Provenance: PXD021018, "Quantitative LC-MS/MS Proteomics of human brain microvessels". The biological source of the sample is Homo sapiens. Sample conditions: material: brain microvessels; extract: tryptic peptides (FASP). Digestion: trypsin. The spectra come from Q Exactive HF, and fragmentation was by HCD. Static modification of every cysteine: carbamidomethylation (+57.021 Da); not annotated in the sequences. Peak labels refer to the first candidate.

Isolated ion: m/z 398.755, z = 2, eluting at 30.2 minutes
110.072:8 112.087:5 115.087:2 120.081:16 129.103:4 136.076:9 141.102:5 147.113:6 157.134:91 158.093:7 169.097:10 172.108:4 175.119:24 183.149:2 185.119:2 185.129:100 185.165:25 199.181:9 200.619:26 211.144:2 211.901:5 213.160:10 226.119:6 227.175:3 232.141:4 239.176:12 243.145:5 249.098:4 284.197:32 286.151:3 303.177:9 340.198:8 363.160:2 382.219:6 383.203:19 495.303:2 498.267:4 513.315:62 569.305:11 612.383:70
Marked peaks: [(175.119, "y1"), (232.141, "y2"), (303.177, "y3"), (200.619, "y4^2+"), (513.315, "y5"), (612.383, "y6"), (185.129, "b2"), (284.197, "b3"), (158.093, "y1-NH3"), (286.151, "y3-NH3"), (382.219, "y4-H2O"), (383.203, "y4-NH3"), (157.134, "a2"), (141.102, "int PA-CO"), (169.097, "int PA"), (183.149, "int LP-CO"), (185.165, "int LV-CO"), (211.144, "int LP"), (213.160, "int LV"), (226.119, "int PAG"), (112.087, "R-NH3 immonium")]
Proposed peptide: ALVLPAGR
How sure: 99%
Chemical formula: C36H65N11O9
Theoretical neutral mass: 795.4967 Da
Matched intensity: 82%
Backbone bonds with an ion: 6 of 7
Protein match: Collagen alpha-3(VI) chain (COL6A3, P12111)
Position in protein: 2565-2572
Species: Homo sapiens
Measured neutral mass: 795.495 Da